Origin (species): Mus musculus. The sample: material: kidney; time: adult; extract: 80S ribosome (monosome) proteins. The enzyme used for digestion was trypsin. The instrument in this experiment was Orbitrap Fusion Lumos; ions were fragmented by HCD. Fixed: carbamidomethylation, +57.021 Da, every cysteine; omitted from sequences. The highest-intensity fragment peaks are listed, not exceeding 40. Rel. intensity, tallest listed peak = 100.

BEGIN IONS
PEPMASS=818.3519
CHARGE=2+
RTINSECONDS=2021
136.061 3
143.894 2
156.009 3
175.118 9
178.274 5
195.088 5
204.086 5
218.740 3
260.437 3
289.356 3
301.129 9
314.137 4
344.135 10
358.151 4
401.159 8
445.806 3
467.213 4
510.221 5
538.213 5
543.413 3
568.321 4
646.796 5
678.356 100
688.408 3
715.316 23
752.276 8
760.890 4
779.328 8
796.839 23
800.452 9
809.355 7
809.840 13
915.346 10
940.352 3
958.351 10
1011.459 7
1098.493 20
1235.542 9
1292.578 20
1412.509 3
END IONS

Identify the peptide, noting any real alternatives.
* (carb)-YHGHSMSDPGVSYR, probability 85%

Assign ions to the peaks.
y1 (175.118), internal HG (195.088), b2 (344.135), b3 (401.159), a4 (510.221), b4 (538.213), y12(2+) (646.796), y6 (678.356), y13(2+) (715.316), p-H2O(2+) (809.355), p-NH3(2+) (809.840), b8-H2O (940.352), b8 (958.351), y9 (1011.459), y10 (1098.493), y11 (1235.542), y12 (1292.578)

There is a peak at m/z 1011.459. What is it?
The ion y9 gives the peak at m/z 1011.459; it corresponds to the last 9 residues (MSDPGVSYR), charge 1+.